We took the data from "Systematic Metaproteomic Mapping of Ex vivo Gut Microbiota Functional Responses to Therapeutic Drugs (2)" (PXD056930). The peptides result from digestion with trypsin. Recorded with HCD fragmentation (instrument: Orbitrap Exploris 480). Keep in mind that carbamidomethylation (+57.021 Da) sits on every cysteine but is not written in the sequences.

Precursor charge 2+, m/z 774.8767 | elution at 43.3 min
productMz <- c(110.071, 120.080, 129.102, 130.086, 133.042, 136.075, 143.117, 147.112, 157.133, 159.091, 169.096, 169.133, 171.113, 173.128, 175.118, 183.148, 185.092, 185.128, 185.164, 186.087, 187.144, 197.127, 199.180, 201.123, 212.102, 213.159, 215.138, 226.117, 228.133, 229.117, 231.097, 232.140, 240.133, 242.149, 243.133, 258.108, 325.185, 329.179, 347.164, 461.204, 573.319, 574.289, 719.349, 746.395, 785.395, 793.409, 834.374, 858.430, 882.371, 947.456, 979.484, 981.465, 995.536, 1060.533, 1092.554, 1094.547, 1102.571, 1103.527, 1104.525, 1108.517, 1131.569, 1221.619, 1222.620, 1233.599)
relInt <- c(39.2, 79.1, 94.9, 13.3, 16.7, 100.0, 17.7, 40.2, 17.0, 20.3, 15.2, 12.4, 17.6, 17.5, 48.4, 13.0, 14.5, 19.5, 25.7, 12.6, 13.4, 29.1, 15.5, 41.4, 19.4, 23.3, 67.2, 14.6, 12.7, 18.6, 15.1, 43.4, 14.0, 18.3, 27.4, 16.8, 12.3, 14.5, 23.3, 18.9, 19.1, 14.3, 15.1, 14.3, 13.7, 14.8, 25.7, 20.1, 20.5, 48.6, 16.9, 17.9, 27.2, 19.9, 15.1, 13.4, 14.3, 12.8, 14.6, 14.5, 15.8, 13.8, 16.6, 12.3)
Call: LGSCAILDCLVN(deam)GR
Estimated confidence: 99%
Runners-up: none found
Precursor error: -3.1 ppm | Matched intensity: 22% | Bonds covered: 10 of 13 | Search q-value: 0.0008 | Stretches of unproven order: L1-G2, S3-C4, C9-L10
Fragment assignments:
- immonium C(cam), 133.042
- a2, 143.117
- b2, 171.113
- y1, 175.118
- y2, 232.140
- b3-H2O, 240.133
- y3, 347.164
- y6, 719.349
- y7, 834.374
- y8, 947.456
- y9, 1060.533
- b10, 1103.527
- b10 13C, 1104.525
- y10, 1131.569